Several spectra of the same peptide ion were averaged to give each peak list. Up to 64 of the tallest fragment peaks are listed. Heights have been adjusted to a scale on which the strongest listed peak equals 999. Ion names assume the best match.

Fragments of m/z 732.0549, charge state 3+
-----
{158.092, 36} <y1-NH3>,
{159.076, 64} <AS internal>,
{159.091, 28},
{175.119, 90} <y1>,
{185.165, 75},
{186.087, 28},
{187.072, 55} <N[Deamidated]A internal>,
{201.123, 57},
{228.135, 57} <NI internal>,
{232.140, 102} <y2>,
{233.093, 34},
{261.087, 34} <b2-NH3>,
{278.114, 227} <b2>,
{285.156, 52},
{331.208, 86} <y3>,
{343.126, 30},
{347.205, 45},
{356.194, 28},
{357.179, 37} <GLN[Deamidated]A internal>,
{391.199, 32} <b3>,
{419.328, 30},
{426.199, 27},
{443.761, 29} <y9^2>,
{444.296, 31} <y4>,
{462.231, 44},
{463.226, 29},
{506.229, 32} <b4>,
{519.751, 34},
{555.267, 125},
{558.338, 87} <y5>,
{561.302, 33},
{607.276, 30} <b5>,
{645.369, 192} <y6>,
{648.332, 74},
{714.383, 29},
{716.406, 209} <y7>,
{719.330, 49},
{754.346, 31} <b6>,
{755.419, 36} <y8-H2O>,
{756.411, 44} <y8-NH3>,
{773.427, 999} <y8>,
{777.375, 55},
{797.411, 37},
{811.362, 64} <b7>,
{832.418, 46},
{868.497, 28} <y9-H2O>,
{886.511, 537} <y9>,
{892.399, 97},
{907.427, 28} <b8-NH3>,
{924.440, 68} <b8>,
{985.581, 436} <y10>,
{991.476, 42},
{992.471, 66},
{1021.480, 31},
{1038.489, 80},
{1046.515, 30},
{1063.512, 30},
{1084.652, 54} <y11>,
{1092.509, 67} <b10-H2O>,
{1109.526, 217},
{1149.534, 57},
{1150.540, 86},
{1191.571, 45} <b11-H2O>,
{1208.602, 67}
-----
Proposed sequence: YNIDTFGLN[Deamidated]AVVIGASNIVGR
Confidence: very high
Theoretical neutral mass: 2193.1430 Da | Explained intensity: 68% | Bond coverage: 18 of 20 | Protein's organism: Escherichia coli

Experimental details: The sample derives from Escherichia coli. Fragmentation used: HCD.